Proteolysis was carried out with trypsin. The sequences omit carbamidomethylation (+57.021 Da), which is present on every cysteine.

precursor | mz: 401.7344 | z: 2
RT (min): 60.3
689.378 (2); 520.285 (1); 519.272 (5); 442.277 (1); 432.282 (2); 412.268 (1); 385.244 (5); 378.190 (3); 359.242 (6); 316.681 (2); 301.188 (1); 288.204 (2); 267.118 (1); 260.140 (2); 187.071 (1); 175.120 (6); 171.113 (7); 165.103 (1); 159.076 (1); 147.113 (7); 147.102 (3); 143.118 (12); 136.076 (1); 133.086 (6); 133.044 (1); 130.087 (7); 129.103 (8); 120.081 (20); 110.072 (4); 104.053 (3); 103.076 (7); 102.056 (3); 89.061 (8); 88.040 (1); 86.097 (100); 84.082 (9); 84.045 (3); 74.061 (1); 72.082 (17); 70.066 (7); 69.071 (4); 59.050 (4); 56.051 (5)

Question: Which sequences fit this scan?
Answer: IGLCAIR - firm, 99%

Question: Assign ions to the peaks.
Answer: [(86.10, "L/I immonium"), (133.04, "C(cam) immonium"), (143.12, "a2"), (171.11, "b2"), (175.12, "y1"), (260.14, "y4^2"), (288.20, "y2"), (316.68, "y5^2"), (359.24, "y3"), (519.27, "y4"), (689.38, "y6")]

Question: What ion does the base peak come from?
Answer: mz=86.097; ion=L/I immonium; description=the immonium ion of leucine or isoleucine

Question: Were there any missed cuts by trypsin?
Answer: Missed cleavages: none.

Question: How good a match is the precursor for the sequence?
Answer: Computed m/z 401.7338, giving +1.4 ppm error.